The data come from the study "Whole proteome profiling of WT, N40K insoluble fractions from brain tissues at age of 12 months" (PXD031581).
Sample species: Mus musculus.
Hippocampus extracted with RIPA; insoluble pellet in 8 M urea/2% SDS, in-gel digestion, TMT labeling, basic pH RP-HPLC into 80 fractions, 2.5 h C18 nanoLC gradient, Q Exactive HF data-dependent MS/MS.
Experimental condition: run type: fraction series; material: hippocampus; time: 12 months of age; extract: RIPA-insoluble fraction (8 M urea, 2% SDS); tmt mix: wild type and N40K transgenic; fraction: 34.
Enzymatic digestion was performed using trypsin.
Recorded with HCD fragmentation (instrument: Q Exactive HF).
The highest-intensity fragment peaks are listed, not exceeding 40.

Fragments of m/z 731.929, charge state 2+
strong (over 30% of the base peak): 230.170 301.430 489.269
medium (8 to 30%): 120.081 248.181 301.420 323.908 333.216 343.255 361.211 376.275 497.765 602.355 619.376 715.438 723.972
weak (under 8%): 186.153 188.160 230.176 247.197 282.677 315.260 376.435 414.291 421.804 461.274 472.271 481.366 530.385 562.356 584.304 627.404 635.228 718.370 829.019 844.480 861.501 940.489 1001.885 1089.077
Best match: (tmt)-MQILEGWK(tmt)
Confidence in the match: 0.99
Modifications: a TMT 6/10/11-plex tag on the N-terminus and a TMT 6/10/11-plex tag on K8
Chemical formula: C62[13C]8H113N13[15N]2O16S
Calculated monoisotopic mass: 1461.8420 Da
Explained intensity: 50%
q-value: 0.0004
Protein: NAD(P)H dehydrogenase [quinone] 1 (Nqo1, Q64669)
Location: 202-209
Order not fixed by the main ion series: none
Marked peaks:
230.170: whole tag
333.216: a1
361.211: b1
376.275: y1
461.274: a2
489.269: b2
562.356: y2
602.355: b3
619.376: y3
715.438: b4
844.480: b5
861.501: y5